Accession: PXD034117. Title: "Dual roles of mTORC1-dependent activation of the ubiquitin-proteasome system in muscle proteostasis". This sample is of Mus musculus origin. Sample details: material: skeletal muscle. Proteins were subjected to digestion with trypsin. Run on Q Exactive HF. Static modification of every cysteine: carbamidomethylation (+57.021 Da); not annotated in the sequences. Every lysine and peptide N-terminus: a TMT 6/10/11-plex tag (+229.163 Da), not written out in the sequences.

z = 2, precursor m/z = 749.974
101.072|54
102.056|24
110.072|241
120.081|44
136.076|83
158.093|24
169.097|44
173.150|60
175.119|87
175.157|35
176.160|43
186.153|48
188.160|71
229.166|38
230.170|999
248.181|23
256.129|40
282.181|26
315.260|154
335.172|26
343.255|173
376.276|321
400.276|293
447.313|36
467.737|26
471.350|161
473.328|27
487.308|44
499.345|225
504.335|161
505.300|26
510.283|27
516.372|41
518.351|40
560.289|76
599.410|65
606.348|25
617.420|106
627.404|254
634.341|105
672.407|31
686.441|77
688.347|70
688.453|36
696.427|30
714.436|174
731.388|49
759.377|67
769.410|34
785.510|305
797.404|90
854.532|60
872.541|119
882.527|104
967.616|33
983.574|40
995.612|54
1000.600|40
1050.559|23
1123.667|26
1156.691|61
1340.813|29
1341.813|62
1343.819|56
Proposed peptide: LGVQSPALQK, 99%
Modifications: only the fixed ones
Molecular formula: C62[13C]8H121N15[15N]2O18
Matched intensity: 71%
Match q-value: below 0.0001
Protein: Ankyrin repeat domain-containing protein 2 (Ankrd2, Q9WV06)
Location: 48-57
Protein's organism: Mus musculus
Residues whose order the peaks leave open: none
Marked peaks: 230.170 = tag ion | 376.276 = y1 | 785.510 = y5 | 400.276 = b2 | 627.404 = b4 | 499.345 = b3 | 714.436 = b5 | 343.255 = b1 | 504.335 = y2 | 471.350 = a3 | 315.260 = a1 | 872.541 = y6 | 617.420 = y3 | 882.527 = b7 | 686.441 = a5 | 599.410 = y3-H2O | 1156.691 = y9 | 854.532 = y6-H2O | 101.072 = Q immonium | 995.612 = b8 | 169.097 = PA internal | 487.308 = y2-NH3 | 983.574 = y7-NH3 | 256.129 = SPA internal | 1000.600 = y7 | 688.453 = y4 | 967.616 = a8 | 696.427 = b5-H2O | 282.181 = PAL internal | 1123.667 = b9